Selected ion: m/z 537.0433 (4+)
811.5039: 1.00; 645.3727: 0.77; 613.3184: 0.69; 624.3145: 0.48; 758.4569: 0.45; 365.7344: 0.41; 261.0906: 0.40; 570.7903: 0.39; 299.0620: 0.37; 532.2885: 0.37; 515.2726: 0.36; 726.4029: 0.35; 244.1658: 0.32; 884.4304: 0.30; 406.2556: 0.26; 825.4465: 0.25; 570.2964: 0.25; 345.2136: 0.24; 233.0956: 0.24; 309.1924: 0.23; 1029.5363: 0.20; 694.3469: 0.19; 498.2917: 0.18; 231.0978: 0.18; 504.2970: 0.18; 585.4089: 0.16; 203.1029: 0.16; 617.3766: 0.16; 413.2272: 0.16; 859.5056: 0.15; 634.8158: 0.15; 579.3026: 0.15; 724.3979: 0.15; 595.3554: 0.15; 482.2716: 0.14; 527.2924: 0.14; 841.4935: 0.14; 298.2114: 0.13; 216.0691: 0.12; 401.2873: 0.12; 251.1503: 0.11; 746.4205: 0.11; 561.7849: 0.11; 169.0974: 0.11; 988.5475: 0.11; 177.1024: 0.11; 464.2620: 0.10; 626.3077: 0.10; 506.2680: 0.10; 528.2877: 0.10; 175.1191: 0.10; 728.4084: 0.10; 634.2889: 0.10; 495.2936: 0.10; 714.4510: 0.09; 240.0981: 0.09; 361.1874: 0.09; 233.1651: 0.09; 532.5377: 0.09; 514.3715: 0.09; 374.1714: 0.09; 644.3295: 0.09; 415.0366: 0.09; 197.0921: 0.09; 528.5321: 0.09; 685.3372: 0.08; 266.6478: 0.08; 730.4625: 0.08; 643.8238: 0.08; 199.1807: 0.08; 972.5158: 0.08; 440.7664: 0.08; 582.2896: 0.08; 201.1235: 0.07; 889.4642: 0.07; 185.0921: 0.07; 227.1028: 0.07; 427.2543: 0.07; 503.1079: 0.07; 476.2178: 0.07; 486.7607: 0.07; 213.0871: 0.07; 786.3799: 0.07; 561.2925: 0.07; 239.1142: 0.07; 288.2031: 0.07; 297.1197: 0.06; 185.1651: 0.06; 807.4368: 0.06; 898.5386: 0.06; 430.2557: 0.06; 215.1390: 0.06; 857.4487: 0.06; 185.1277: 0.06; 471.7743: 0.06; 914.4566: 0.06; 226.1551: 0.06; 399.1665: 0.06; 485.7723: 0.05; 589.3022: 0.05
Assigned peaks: y2-H2O 226.1551, a2 233.1651, y2 244.1658, b4(2+) 266.6478, y3 345.2136, y7(2+) 413.2272, b7(2+) 430.2557, y4-H2O 464.2620, y4 482.2716, b8-H2O(2+) 485.7723, y8(2+) 486.7607, a4 504.2970, y9-H2O(2+) 506.2680, y9(2+) 515.2726, b4 532.2885, precursor-H2O(4+) 532.5377, y10-H2O(2+) 570.2964, y10-NH3(2+) 570.7903, y10(2+) 579.3026, y5 595.3554, a5 617.3766, y11-H2O(2+) 634.8158, y11(2+) 643.8238, y11(2+) M+1 644.3295, b5 645.3727, y12-H2O(2+) 685.3372, y12(2+) 694.3469, y6 724.3979, a6 730.4625, b6 758.4569, y14(2+) 807.4368, y7 825.4465, b7-H2O 841.4935, b7 859.5056, y8 972.5158, b8 988.5475, y9 1029.5363
Sequence: LFRDILTEQGFTEIHTPK (prob. 0.90)
Modifications: none
Monoisotopic mass: 2144.1266 Da
Precursor error: +8.1 ppm
Intensity explained: 41%
Bonds covered: 13 of 17
Protein's organism: Drosophila melanogaster
Neutral mass: 2144.144 Da
Stretches of unproven order: L1-D4, P17-K18

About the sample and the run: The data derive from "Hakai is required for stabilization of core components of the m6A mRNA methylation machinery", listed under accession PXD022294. Origin (species): Drosophila melanogaster. The sample: strain: S2R+; material: cells; silac mix: Hakai knockdown (heavy) vs lacZ control knockdown (light), forward. Proteolysis: trypsin. Mass spectrometer: Q Exactive Plus. Fragmentation method: HCD.